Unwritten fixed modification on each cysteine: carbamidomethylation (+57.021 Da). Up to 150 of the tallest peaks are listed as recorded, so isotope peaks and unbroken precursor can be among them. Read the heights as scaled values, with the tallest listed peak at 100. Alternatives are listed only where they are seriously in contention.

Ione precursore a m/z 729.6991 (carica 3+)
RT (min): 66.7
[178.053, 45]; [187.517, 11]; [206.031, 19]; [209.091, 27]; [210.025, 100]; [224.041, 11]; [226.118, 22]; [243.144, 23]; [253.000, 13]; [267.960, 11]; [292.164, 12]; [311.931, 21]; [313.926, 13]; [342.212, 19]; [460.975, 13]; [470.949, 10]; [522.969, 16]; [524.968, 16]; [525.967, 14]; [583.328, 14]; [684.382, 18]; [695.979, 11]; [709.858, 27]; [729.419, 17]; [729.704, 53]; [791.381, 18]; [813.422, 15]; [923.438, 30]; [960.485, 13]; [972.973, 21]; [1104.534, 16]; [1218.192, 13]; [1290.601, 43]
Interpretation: NKVTYYKGEGSFETAHSIR
Confidence: almost certain, 99%
PTMs: none
Calculated mass: 2186.0756 Da
Precursor mass error: -0.1 ppm
Bond coverage: 10 of 18
Precursor neutral mass: 2186.075 Da
Identified fragments: b2-NH3 at 226.118, b2 at 243.144, y5^2 at 292.164, b3 at 342.212, y5 at 583.328, y6 at 684.382, y13^2 at 709.858, y14^2 at 791.381, y7 at 813.422, y16^2 at 923.438, y8 at 960.485, y17^2 at 972.973, y10 at 1104.534, y12 at 1290.601

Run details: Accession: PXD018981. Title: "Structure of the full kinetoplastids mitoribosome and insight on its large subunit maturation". Organisms in this study: Leishmania tarentolae and Trypanosoma cruzi cruzi. The proteins were cleaved with trypsin. Instrument of acquisition: Q Exactive.